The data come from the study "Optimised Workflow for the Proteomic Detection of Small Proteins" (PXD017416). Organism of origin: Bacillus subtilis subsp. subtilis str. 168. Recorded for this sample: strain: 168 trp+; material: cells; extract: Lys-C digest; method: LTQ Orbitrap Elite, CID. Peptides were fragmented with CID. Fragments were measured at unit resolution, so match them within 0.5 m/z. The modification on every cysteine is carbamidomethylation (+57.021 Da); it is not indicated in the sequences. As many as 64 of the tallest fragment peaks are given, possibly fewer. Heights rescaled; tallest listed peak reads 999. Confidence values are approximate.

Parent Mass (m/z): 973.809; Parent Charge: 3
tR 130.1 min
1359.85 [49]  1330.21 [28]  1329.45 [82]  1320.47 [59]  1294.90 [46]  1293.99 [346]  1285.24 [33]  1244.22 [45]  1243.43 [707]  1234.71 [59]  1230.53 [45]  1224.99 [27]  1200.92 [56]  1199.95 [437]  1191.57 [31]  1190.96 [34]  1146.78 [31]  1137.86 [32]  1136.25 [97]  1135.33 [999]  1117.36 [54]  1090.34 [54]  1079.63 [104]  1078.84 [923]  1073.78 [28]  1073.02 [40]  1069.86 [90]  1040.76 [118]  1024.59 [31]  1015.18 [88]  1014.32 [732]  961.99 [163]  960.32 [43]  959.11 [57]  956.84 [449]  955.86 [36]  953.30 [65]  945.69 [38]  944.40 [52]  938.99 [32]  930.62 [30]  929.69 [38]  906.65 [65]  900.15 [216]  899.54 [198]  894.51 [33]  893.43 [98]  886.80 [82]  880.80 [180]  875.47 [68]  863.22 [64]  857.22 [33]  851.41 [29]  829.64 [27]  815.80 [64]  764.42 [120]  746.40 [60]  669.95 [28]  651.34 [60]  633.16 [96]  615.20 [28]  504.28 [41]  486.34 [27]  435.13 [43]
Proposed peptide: DFATSELEDNPAYQYAVVRNVLYNK
Match probability: 99%
Chemical formula: C131H195N33O43
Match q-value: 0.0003
Protein: Glucose-6-phosphate isomerase (pgi, P80860)
Measured neutral mass: 2918.405 Da
Ion assignments:
b_4: 435.13
b_5-H2O: 504.28
b_6-H2O: 633.16
b_6: 651.34
b_7-H2O: 746.40
b_7: 764.42
b_8-H2O: 875.47
y_23+++: 886.80
b_8: 893.43
b_8 13C: 894.51
y_15++ or b_16-H2O++: 899.54
y_7: 906.65
y_16++: 956.84
y_17++: 1014.32
y_18-H2O++: 1069.86
y_18++: 1078.84
y_19++: 1135.33
y_20++: 1199.95
y_21++: 1243.43
y_22++: 1293.99
y_23++: 1329.45